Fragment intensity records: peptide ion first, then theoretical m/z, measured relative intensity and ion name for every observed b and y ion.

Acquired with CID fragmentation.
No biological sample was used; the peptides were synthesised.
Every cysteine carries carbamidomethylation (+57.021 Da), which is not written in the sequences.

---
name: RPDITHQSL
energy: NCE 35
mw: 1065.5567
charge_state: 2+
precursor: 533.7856
masses: [219.134, 241.640, 254.161, 293.153, 347.193, 360.693, 369.188, 407.209, 424.722, 455.735, 468.238, 482.272, 484.251, 583.320, 585.299, 698.383, 720.379, 813.410, 848.437, 910.463, 935.469]
heights: [30, 2, 62, 7, 89, 108, 322, 10, 1000, 126, 775, 76, 206, 88, 41, 80, 368, 42, 24, 33, 14]
label: ["y2", "b4++", "b2", "y5++", "y3", "b6++", "b3", "y7++", "b7++", "y8++", "b8++", "b4", "y4", "b5", "y5", "y6", "b6", "y7", "b7", "y8", "b8"]

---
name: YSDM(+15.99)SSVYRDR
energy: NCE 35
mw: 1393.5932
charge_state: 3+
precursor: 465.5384
masses: [175.119, 251.103, 290.146, 305.159, 354.693, 366.130, 398.209, 441.725, 446.247, 513.165, 515.243, 553.235, 572.756, 600.197, 609.310, 610.748, 616.272, 687.229, 708.379, 786.297, 795.411, 882.443]
heights: [28, 86, 3, 6, 12, 13, 25, 62, 3, 8, 164, 5, 564, 5, 3, 45, 1000, 1, 3, 1, 1, 1]
label: ["y1", "b2", "y2", "y4++", "y5++", "b3", "y6++", "y7++", "y3", "b4", "y8++", "b9++", "y9++", "b5", "y4", "b10++", "y10++", "b6", "y5", "b7", "y6", "y7"]

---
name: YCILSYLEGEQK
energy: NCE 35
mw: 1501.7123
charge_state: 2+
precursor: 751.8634
masses: [275.171, 324.101, 404.214, 437.185, 461.235, 550.269, 590.278, 590.316, 637.301, 670.332, 703.362, 800.365, 866.425, 913.449, 953.457, 1042.491, 1066.542, 1099.513, 1179.626, 1228.555, 1339.656, 1356.614]
heights: [51, 375, 55, 416, 399, 226, 321, 321, 91, 48, 359, 84, 447, 110, 1000, 180, 838, 59, 598, 85, 23, 58]
label: ["y2", "b2", "y3", "b3", "y4", "b4", "y5", "y10++", "b5", "y11++", "y6", "b6", "y7", "b7", "y8", "b8", "y9", "b9", "y10", "b10", "y11", "b11"]

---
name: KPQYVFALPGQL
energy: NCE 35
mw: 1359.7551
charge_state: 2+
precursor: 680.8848
masses: [226.155, 260.160, 317.182, 354.214, 382.211, 414.235, 417.729, 474.271, 517.277, 522.797, 527.319, 551.308, 598.356, 615.338, 616.345, 745.424, 763.414, 834.451, 844.493, 1007.556, 1044.588, 1101.609, 1135.615, 1229.668, 1232.667]
heights: [9, 37, 21, 4, 1, 1000, 1, 5, 21, 29, 138, 11, 30, 291, 102, 61, 68, 147, 13, 5, 5, 34, 11, 4, 1]
label: ["b2", "y2", "y3", "b3", "b6++", "y4", "b7++", "b8++", "b4", "b9++", "y5", "b10++", "y6", "b11++", "b5", "y7", "b6", "b7", "y8", "y9", "b9", "b10", "y10", "b11", "y11"]

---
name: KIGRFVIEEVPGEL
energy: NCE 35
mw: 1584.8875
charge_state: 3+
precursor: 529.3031
masses: [228.158, 242.186, 261.145, 299.208, 318.166, 351.227, 407.769, 415.219, 455.309, 472.290, 514.287, 536.811, 586.345, 602.377, 634.872, 643.330, 644.351, 663.382, 672.862, 701.446, 727.904, 772.372, 814.530, 943.572, 1171.683]
heights: [1, 1, 7, 1, 4, 1, 5, 388, 5, 13, 16, 5, 808, 1, 29, 2, 3, 103, 2, 4, 1000, 1, 2, 2, 1]
label: ["b4++", "b2", "y2", "b3", "y3", "b6++", "b7++", "y4", "b4", "b8++", "y5", "b9++", "b10++", "b5", "b11++", "y6", "y11++", "b12++", "y12++", "b6", "b13++", "y7", "b7", "b8", "b10"]

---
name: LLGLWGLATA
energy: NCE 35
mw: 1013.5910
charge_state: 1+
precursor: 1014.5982
masses: [284.197, 375.224, 397.281, 432.245, 583.360, 618.325, 640.382, 731.409, 753.466, 788.430, 824.503, 901.514, 925.551]
heights: [3, 19, 19, 10, 214, 153, 308, 28, 542, 85, 738, 66, 1000]
label: ["b3", "y4", "b4", "y5", "b5", "y6", "b6", "y7", "b7", "y8", "b8", "y9", "b9"]

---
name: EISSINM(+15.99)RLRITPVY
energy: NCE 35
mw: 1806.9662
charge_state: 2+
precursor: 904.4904
masses: [281.150, 378.202, 417.198, 431.263, 474.234, 479.250, 509.314, 530.282, 582.832, 592.334, 608.827, 639.853, 644.325, 665.369, 696.395, 715.893, 739.911, 748.435, 764.419, 783.427, 791.360, 813.953, 839.969, 861.519, 947.461, 1017.620, 1060.546, 1164.656, 1216.647, 1278.699, 1391.783, 1527.831, 1565.847]
heights: [15, 267, 18, 6, 6, 115, 68, 45, 76, 47, 235, 42, 32, 98, 69, 331, 137, 287, 64, 134, 467, 958, 1000, 353, 98, 67, 123, 11, 46, 66, 6, 16, 9]
label: ["y2", "y3", "b4", "y7++", "b8++", "y4", "y8++", "b5", "y9++", "y5", "b10++", "y10++", "b6", "b11++", "y11++", "b12++", "y12++", "y6", "b13++", "y13++", "b7", "b14++", "y14++", "y7", "b8", "y8", "b9", "y9", "b10", "y10", "y11", "b13", "y13"]

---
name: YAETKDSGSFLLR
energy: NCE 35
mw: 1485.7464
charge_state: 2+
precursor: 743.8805
masses: [235.108, 288.203, 364.150, 390.224, 398.180, 401.287, 426.690, 465.198, 470.206, 511.785, 548.355, 562.309, 593.293, 600.283, 626.830, 635.388, 662.349, 692.409, 708.320, 779.441, 795.352, 852.373, 894.468, 939.405, 1022.563, 1086.474, 1123.611, 1199.558, 1252.653, 1312.642, 1323.690]
heights: [68, 28, 53, 17, 22, 32, 71, 91, 20, 128, 101, 388, 79, 55, 182, 74, 239, 222, 193, 360, 61, 33, 1000, 27, 292, 29, 274, 54, 47, 70, 4]
label: ["b2", "y2", "b3", "y7++", "b7++", "y3", "b8++", "b4", "b9++", "y9++", "y4", "y10++", "b5", "b11++", "y11++", "y5", "y12++", "y6", "b6", "y7", "b7", "b8", "y8", "b9", "y9", "b10", "y10", "b11", "y11", "b12", "y12"]

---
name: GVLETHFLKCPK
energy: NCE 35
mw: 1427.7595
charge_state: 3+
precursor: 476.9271
masses: [147.113, 157.097, 244.166, 266.649, 270.181, 319.169, 323.191, 396.725, 399.224, 404.196, 449.245, 465.255, 500.271, 513.293, 515.779, 532.291, 580.300, 593.308, 636.842, 637.330, 641.834, 645.375, 686.376, 784.399, 792.444, 897.483, 929.503, 1025.578, 1030.550, 1185.609]
heights: [1, 45, 3, 1, 18, 1, 3, 13, 10, 8, 7, 61, 3, 2, 97, 8, 212, 1, 1000, 826, 6, 4, 33, 1, 6, 2, 1, 1, 2, 1]
label: ["y1", "b2", "y2", "y4++", "b3", "b6++", "y5++", "y6++", "b4", "y3", "b8++", "y7++", "b5", "b9++", "y8++", "y4", "y9++", "b10++", "y10++", "b6", "b11++", "y5", "y11++", "b7", "y6", "b8", "y7", "b9", "y8", "b10"]